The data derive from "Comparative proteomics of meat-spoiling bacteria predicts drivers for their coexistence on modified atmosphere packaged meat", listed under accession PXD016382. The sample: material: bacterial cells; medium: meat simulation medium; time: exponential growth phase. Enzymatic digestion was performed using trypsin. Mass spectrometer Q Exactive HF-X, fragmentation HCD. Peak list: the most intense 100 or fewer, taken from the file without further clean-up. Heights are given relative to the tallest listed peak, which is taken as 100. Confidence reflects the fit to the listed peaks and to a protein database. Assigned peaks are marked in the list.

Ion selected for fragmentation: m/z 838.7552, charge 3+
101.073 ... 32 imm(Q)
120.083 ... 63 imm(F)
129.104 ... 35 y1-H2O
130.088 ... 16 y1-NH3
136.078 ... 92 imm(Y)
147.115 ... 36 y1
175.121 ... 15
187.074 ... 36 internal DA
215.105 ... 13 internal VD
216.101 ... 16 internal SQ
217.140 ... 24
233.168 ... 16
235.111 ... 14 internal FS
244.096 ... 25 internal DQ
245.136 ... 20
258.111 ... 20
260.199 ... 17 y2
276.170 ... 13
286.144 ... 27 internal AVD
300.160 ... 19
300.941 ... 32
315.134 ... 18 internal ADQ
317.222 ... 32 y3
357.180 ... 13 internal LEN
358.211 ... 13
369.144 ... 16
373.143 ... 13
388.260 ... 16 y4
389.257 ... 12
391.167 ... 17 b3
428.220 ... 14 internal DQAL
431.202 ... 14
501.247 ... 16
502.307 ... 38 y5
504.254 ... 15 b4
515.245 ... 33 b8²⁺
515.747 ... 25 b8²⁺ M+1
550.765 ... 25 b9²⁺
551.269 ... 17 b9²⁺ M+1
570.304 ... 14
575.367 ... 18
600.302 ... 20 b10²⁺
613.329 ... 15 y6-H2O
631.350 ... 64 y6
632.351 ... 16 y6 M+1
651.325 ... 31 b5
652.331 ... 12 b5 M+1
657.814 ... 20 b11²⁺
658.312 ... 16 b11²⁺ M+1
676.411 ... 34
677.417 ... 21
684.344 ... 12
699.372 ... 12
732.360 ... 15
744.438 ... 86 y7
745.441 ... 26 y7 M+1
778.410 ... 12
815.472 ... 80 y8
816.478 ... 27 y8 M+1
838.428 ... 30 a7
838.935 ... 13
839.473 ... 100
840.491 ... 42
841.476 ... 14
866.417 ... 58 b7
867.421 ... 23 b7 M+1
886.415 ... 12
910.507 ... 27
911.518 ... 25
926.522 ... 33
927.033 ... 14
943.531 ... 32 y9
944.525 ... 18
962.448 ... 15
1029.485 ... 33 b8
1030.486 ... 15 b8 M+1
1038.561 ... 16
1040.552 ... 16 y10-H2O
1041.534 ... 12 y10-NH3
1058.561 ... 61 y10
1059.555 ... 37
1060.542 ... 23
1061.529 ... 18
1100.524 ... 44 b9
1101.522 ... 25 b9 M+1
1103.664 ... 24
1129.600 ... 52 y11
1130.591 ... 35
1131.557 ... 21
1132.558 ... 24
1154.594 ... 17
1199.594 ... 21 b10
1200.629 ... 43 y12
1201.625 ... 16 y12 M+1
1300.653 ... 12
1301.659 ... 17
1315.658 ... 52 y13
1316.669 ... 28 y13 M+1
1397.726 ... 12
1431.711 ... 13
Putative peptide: KM[Oxidation]DLFSQYAVDAADQALENAGLK - 0.99
Monoisotopic mass: 2513.2108 Da
Precursor mass error: +13.1 ppm
Backbone bonds with an ion: 19 of 22
Neutral mass: 2513.244 Da
Order not fixed by the main ion series: K1-D3, S6-Q7
Likely co-fragmented peptide: EAGELLATEGIQFDQAYTSVLTR (3+, m/z 838.10): y1 at 175.12 | b3 at 258.11 | y2 at 276.17 | y3 at 389.26 | y6 at 676.41 | y7 at 839.47 | y8 at 910.51